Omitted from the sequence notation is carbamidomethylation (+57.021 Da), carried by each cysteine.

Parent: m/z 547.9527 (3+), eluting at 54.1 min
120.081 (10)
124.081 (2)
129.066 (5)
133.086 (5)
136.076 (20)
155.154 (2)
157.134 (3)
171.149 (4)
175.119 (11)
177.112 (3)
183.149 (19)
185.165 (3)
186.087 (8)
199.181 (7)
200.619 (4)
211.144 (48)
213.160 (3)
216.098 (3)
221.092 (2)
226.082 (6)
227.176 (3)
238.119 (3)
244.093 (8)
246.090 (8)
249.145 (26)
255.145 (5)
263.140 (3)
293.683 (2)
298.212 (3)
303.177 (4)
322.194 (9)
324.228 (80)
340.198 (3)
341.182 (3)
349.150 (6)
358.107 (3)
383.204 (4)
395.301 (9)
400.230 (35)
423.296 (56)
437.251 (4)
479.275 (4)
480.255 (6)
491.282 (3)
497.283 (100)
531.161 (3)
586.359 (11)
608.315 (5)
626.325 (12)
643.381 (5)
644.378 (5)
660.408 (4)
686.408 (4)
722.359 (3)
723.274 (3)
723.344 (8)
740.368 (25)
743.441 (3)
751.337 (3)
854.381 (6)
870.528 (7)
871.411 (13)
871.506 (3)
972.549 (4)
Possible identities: {"[Delta:H(2)C(2)]-IALVYGQMNEPPGAR": "90%"}
Mods: an acetaldehyde adduct on the N-terminus | Monoisotopic mass: 1640.8345 Da | Precursor mass error: +1.1 ppm | Bond coverage: 12 of 14 | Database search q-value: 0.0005 | Species: Synechocystis sp. | Stretches of unproven order: I1-A2, G13-A14
Ion assignments: {"129.066": "int(GA)", "136.076": "imm(Y)", "175.119": "y1", "183.149": "a2", "185.165": "int(LV-CO)", "186.087": "int(GQ)", "200.619": "y4 2+", "211.144": "b2", "213.160": "int(LV)", "216.098": "int(NE-CO)", "221.092": "int(YG)", "226.082": "int(NE-H2O)", "244.093": "int(NE)", "246.090": "int(MN)", "249.145": "y5 2+", "263.140": "int(VY)", "303.177": "y3", "324.228": "b3", "349.150": "int(YGQ)", "383.204": "y4-NH3", "395.301": "a4", "400.230": "y4", "423.296": "b4", "480.255": "y5-NH3", "497.283": "y5", "586.359": "b5", "608.315": "y6-H2O", "626.325": "y6", "643.381": "b6", "722.359": "y7-H2O", "723.344": "y7-NH3", "740.368": "y7", "854.381": "y8-NH3", "871.411": "y8"}

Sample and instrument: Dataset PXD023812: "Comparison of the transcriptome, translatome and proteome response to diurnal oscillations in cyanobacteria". Organism: Synechocystis sp. PCC 6803 substr. GT-I. Proteins were subjected to digestion with trypsin. Spectra from Q Exactive HF, fragmentation method HCD.